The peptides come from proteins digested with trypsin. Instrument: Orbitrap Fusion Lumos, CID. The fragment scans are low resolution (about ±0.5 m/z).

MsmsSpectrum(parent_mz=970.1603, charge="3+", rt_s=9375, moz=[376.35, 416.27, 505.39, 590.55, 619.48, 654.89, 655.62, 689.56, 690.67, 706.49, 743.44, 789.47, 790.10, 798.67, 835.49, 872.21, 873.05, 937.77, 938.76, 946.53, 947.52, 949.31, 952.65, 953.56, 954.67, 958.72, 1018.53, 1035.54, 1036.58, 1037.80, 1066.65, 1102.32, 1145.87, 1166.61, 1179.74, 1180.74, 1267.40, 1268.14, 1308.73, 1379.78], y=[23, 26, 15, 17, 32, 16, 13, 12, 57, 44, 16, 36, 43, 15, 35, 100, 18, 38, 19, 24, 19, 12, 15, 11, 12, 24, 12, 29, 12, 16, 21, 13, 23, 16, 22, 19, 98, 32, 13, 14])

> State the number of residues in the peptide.
Number of residues: 21.

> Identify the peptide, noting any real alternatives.
[TMT6plex]-WPETPLLLEASEFMAEESNEK[TMT6plex]
Reliability: 99%

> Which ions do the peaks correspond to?
872.21	b13^2+
1267.40	b20^2+
690.67	b10^2+
706.49	y4
937.77	b14^2+
789.47	b12-18^2+
835.49	y5
619.48	y3
1035.54	y7
416.27	b1
946.53	y6-18
376.35	y1
1145.87	b18^2+
1179.74	b8
1066.65	b7
1180.74	b8 13C
590.55	b8^2+
1166.61	y8
743.44	b4
654.89	b9^2+
1037.80	b16^2+
798.67	b12^2+
505.39	y2
1379.78	b10
1308.73	b9
1102.32	b17^2+
1036.58	y7 13C
1018.53	y7-17